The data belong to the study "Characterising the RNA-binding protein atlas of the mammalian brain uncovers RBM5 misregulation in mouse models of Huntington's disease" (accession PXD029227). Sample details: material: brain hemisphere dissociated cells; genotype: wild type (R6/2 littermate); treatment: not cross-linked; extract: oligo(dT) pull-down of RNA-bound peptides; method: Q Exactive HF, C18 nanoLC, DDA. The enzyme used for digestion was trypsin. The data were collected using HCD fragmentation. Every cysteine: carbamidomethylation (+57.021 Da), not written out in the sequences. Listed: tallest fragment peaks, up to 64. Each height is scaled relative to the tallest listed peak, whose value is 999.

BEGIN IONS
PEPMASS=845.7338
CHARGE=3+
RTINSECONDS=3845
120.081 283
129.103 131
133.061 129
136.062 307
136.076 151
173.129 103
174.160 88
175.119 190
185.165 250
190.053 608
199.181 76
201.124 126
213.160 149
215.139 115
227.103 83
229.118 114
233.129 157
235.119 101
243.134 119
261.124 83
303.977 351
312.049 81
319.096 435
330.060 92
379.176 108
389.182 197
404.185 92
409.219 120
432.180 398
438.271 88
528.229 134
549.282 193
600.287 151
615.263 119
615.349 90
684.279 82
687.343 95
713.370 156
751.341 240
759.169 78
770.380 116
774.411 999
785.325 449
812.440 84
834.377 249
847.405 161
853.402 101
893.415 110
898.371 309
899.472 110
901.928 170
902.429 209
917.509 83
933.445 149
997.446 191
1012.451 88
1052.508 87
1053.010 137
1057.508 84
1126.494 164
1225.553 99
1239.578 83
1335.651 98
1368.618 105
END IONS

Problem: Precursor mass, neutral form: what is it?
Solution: 2534.180 Da, where the mass equals 3 times (m/z − 1.00728).

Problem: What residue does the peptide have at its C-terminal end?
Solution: Arginine (R).

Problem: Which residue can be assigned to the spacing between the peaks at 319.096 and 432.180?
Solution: It works out to 113.084, which fits leucine or isoleucine (L/I) (residue mass 113.084).

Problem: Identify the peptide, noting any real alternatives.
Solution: {"[+42.0106]-M[+15.9949]ELLSTPHSIEINNITCDSFR": 0.99}

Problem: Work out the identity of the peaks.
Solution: 120.08 -> immonium F, 175.12 -> y1, 190.05 -> b1, 319.10 -> b2, 404.19 -> a3, 409.22 -> y3, 432.18 -> b3, 684.28 -> y5, 785.33 -> y6, 853.40 -> y14²⁺, 893.42 -> y15-NH3²⁺, 901.93 -> y15²⁺, 902.43 -> y15²⁺ isotope, 1012.45 -> y8, 1052.51 -> y18²⁺, 1053.01 -> y18²⁺ isotope, 1126.49 -> y9, 1239.58 -> y10, 1368.62 -> y11

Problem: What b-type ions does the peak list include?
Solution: b1, b2 and b3.